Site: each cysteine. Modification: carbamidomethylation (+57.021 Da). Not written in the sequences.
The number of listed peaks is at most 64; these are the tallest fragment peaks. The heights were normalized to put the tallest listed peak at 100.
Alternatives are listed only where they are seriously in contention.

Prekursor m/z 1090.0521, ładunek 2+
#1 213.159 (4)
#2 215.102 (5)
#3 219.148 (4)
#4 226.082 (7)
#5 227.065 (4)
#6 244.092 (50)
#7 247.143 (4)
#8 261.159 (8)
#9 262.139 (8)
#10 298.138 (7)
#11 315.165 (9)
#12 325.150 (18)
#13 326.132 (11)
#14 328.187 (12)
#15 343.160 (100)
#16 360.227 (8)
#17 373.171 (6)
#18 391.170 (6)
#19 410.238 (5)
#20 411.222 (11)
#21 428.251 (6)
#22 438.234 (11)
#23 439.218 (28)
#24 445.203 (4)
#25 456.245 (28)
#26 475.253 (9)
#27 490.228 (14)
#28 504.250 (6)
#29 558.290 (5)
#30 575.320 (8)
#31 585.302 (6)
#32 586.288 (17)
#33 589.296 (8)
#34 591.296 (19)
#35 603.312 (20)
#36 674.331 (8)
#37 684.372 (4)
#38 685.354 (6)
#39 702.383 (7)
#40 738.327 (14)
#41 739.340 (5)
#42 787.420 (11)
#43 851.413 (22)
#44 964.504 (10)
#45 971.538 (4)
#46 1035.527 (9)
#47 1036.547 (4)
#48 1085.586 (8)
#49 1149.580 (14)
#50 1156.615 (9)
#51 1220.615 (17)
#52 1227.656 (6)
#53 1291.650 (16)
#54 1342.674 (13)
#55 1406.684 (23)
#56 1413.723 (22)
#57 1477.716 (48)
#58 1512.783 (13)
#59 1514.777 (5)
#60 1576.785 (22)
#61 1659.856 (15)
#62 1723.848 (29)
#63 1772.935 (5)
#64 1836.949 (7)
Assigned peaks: 262.139 is y2 +DK, 591.296 is y5 +SLE, 738.327 is y6 +M[+15.9949], 851.413 is y7 +L, 964.504 is y8 +I, 1035.527 is y9 +A, 1149.580 is y10 +N, 1220.615 is y11 +A, 1291.650 is y12 +A, 1406.684 is y13 +D, 1477.716 is y14 +A, 1576.785 is y15 +V, 1723.848 is y16 +F, 1836.949 is y17 +I, 244.092 is b2 +QD, 343.160 is b3 +V, 456.245 is b4 +I, 603.312 is b5 +F, 702.383 is b6 +V, 373.171 is y3-H2O, 674.331 is y6-CH4SO, 787.420 is y7-CH4SO, 971.538 is y9-CH4SO, 1085.586 is y10-CH4SO, 1156.615 is y11-CH4SO, 1227.656 is y12-CH4SO, 1342.674 is y13-CH4SO, 1413.723 is y14-CH4SO, 1512.783 is y15-CH4SO, 1659.856 is y16-CH4SO, 1772.935 is y17-CH4SO, 226.082 is b2-H2O, 227.065 is b2-NH3, 325.150 is b3-H2O, 326.132 is b3-NH3, 438.234 is b4-H2O, 439.218 is b4-NH3, 585.302 is b5-H2O, 586.288 is b5-NH3, 684.372 is b6-H2O, 685.354 is b6-NH3, 315.165 is a3, 428.251 is a4, 575.320 is a5, 213.159 is internal VI, 215.102 is internal DV, 219.148 is internal FV-CO, 247.143 is internal FV, 261.159 is internal IF, 328.187 is internal DVI, 360.227 is internal VIF, 475.253 is internal DVIF, 739.340 is y6 13C, 1036.547 is y9 13C
Likeliest peptide: QDVIFVADAANAILM[+15.9949]SLEDK (prob. 0.99)
Modified residues: oxidation on M15
Elemental formula: C95H155N23O33S
Theoretical neutral mass: 2178.0878 Da
Precursor error: +0.8 ppm
From protein: HEAT repeat-containing protein 6 (HEATR6, Q6AI08)
Neutral mass: 2178.090 Da
Stretches of unproven order: Q1-D2, S16-E18, D19-K20

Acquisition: Organism(s): Homo sapiens. Note that the instrument was Q Exactive.